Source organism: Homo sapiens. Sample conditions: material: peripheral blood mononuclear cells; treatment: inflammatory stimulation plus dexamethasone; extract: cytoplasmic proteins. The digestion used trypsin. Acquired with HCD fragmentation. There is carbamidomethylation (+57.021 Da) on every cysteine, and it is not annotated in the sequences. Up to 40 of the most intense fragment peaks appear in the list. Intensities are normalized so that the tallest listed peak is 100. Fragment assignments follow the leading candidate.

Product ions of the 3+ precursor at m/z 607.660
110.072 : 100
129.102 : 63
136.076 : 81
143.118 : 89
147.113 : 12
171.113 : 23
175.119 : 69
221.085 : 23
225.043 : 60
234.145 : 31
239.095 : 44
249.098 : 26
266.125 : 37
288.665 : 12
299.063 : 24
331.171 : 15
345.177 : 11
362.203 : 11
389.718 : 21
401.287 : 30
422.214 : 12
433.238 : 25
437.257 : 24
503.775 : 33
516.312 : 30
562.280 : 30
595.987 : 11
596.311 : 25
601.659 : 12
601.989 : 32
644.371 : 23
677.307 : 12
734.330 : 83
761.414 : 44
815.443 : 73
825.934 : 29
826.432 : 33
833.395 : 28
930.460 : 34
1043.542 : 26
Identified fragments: 110.07 [imm. H]; 143.12 [a(2)]; 815.44 [y(7)]; 175.12 [y(1)]; 761.41 [y(13)^2+]; 930.46 [y(8)]; 826.43 [y(14)^2+ isotope]; 503.78 [b(9)^2+]; 601.99 [precursor-17^3+]; 401.29 [y(3)]; 516.31 [y(4)]; 825.93 [y(14)^2+]; 1043.54 [y(9)]; 437.26 [b(8)-18^2+]; 644.37 [y(5)]; 171.11 [b(2)]; 389.72 [b(7)^2+]; 601.66 [precursor-18^3+]
Assignment: GLEHRGKLDGNQDLIR (99%)
Chemical formula: C76H129N27O25; Intensity explained: 52%; Cleavages seen: 9 of 15; Protein: Isocitrate dehydrogenase [NADP], mitochondrial (IDH2, P48735); Residues: 378-393; Residues the ladder does not order: G1-L2, H4-K7, G10-N11